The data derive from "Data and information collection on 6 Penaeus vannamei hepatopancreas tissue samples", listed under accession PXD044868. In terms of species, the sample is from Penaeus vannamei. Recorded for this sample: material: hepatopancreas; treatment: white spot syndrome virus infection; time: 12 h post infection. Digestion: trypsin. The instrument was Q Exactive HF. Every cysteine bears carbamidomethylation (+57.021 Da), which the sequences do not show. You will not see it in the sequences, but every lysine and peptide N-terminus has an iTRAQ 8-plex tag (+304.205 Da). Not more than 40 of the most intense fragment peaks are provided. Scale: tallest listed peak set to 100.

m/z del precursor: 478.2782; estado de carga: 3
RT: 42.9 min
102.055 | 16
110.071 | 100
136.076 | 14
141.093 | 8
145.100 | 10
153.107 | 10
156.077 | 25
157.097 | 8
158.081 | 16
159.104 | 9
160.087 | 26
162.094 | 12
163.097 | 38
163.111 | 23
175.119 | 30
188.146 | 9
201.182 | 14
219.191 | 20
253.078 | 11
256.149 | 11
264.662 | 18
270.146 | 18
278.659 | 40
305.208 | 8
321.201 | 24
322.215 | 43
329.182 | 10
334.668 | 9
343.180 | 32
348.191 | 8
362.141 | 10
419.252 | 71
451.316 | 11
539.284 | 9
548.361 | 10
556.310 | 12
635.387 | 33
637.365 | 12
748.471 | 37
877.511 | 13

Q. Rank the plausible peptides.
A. NHELSFLLR
Confidence in the match: 99%

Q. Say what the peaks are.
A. 175.119 = y1, 548.361 = y4, 635.387 = y5, 748.471 = y6, 877.511 = y7, 419.252 = b1, 556.310 = b2, 278.659 = b2 2+, 343.180 = b3 2+, 539.284 = b2-NH3, 270.146 = b2-NH3 2+, 334.668 = b3-NH3 2+, 348.191 = int(LSF), 102.055 = E immonium, 110.071 = H immonium

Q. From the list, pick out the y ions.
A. y1, y4, y5, y6 and y7.